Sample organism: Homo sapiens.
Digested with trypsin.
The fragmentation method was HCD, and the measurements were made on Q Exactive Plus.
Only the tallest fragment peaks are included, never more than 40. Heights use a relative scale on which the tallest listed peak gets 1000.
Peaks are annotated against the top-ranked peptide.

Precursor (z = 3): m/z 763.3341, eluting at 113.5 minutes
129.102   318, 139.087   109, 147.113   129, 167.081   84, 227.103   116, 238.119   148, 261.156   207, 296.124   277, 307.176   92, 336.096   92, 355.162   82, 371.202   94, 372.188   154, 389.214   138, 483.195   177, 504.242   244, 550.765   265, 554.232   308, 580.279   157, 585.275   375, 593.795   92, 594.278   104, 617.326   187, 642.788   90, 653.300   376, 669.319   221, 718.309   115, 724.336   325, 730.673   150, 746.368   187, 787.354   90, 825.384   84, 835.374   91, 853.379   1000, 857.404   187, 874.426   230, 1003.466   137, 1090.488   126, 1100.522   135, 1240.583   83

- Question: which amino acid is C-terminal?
  Lysine [K].

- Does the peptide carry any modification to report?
  Yes, the peptide has phosphorylation on S13.

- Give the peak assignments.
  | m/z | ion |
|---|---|
| 147.113 | y1 +K |
| 261.156 | y2 +N |
| 389.214 | y3 +Q |
| 504.242 | y4 +D |
| 617.326 | y5 +L |
| 746.368 | y6 +E |
| 874.426 | y7 +Q |
| 1003.466 | y8 +E |
| 1100.522 | y9 +P |
| 550.765 | y9^2+ |
| 718.309 | y12^2+ +PAS(+79.97) |
| 483.195 | b6 |
| 554.232 | b7 +A |
| 653.300 | b8 +V |
| 724.336 | b9 +A |
| 853.379 | b10 +E |
| 129.102 | y1-H2O |
| 371.202 | y3-H2O |
| 372.188 | y3-NH3 |
| 857.404 | y7-NH3 |
| 585.275 | y10-H3PO4^2+ |
| 1240.583 | y11-H3PO4 |
| 669.319 | y12-H3PO4^2+ |
| 835.374 | b10-H2O |
| 1090.488 | b13-H3PO4 |
| 594.278 | b14-H3PO4^2+ |
| 787.354 | b17-H3PO4^2+ |
| 825.384 | a10 |
| 730.673 | prec-H3PO4^3+ |
| 227.103 | EP internal |
| 336.096 | PAS(+79.97) internal |
| 355.162 | PEQ internal |

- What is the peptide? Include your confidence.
  * SGGSGHAVAEPAS(+79.97)PEQELDQNK, almost certain, 99%

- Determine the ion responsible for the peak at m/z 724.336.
  m/z 724.336: b9, the first 9 residues (SGGSGHAVA), charge 1+.